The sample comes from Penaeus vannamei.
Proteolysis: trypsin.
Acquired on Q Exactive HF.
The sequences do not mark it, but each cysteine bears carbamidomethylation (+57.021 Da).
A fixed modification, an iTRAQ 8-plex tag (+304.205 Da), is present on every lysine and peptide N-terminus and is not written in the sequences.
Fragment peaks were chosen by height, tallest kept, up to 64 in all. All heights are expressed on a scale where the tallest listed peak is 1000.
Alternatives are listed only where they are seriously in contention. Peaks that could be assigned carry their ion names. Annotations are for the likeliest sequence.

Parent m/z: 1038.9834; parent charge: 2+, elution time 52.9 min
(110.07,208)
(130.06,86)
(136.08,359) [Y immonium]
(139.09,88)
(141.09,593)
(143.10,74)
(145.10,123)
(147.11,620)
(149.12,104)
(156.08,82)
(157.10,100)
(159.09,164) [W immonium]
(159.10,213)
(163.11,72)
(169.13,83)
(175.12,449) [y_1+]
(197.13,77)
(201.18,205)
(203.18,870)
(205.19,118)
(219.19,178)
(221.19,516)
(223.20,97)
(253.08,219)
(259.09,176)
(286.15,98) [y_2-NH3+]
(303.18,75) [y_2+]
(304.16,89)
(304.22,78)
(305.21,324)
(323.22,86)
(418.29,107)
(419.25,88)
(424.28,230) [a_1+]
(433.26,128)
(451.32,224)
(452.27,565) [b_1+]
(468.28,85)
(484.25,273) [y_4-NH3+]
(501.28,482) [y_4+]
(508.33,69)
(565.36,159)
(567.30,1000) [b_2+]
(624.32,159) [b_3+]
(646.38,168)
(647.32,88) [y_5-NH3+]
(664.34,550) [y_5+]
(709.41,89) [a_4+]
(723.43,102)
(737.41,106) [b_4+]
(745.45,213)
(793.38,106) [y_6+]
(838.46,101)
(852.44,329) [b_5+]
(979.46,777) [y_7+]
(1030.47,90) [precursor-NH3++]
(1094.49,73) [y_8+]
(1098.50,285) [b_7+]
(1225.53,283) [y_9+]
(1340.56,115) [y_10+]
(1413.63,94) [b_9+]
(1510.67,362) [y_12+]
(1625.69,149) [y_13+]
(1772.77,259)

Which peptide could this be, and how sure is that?
FDGLDMDWEYPTQR
Match confidence: 99%

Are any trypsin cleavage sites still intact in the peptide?
No.

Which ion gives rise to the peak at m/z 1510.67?
That's y_12+ at m/z 1510.67, in other words the last 12 residues (GLDMDWEYPTQR), charge 1+.

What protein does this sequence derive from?
Chitinase (C7M84_014271, A0A423STZ3), residues 168 to 181 (not unique: other genes encoding it, 7).

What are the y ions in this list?
y1, y2, y4, y5, y6, y7, y8, y9, y10, y12 and y13.